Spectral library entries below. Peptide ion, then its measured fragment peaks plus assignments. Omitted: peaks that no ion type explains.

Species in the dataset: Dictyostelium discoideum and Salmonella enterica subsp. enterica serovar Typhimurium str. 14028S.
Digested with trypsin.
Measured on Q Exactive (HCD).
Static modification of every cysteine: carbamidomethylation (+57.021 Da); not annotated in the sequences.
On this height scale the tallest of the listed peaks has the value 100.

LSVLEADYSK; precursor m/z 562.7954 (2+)
(102.055,6) imm(E) / (129.102,26) y1-18 / (130.086,17) y1-17 /
(136.075,37) imm(Y) / (147.112,24) y1 / (159.112,18) internal-SV-28 /
(173.128,49) a2 / (183.112,15) b2-18 / (185.164,30) internal-VL-28 /
(187.107,13) internal-SV / (201.123,46) b2 / (213.159,14) internal-VL /
(215.137,5) internal-LE-28 / (234.144,27) y2 / (243.133,11) internal-LE /
(282.180,54) b3-18 / (300.190,17) b3 / (316.112,11) internal-EAD /
(397.207,28) y3 / (512.231,17) y4 / (583.270,40) y5 /
(694.302,21) y6-18 / (712.312,88) y6 / (825.396,100) y7 /
(924.463,41) y8 / (1011.496,46) y9
Confidence in the match: almost certain

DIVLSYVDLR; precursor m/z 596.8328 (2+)
(136.075,7) imm(Y) / (175.119,18) y1 / (201.123,100) a2 /
(229.118,69) b2 / (288.203,45) y2 / (328.187,25) b3 /
(665.364,5) y5 / (752.391,62) y6 / (865.479,54) y7 /
(964.546,29) y8
Confidence in the match: almost certain

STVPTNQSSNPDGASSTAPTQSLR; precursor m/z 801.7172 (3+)
(171.076,12) b2-18 / (175.118,6) y1 / (189.086,8) b2 /
(199.107,4) internal-PT / (213.086,8) internal-PD / (270.108,12) internal-PDG /
(270.144,31) b3-18 / (288.154,5) b3 / (295.139,5) internal-PTN-18 /
(313.149,6) internal-PTN / (341.143,6) internal-PDGA / (351.199,19) y6^2+ /
(375.233,5) y3 / (428.176,5) internal-PDGAS / (441.207,8) internal-PTNQ /
(528.240,4) internal-PTNQS / (604.338,4) y5 / (694.336,9) y14^2+ /
(701.391,100) y6 / (728.353,4) b7 / (772.427,28) y7 /
(873.474,25) y8 / (960.504,21) y9 / (1016.454,5) b10 /
(1047.538,24) y10 / (1175.592,7) y12 / (1387.685,5) y14
Confidence in the match: almost certain

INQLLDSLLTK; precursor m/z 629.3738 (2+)
(101.071,34) imm(Q) / (129.102,26) y1-18 / (130.086,11) y1-17 /
(147.112,21) y1 / (200.139,15) a2 / (211.107,24) b2-17 /
(228.133,54) b2 / (243.108,43) internal-NQ / (248.159,40) y2 /
(316.148,12) internal-LDS / (339.165,29) b3-17 / (356.192,61) b3 /
(361.244,25) y3 / (429.234,15) internal-LLDS / (452.247,13) b4-17 /
(469.273,11) b4 / (506.802,28) y9-18^2+ / (561.359,35) y5 /
(676.385,57) y6 / (789.469,100) y7 / (902.551,66) y8 /
(1013.582,22) y9-17 / (1030.609,31) y9 / (1144.650,17) y10
Confidence in the match: almost certain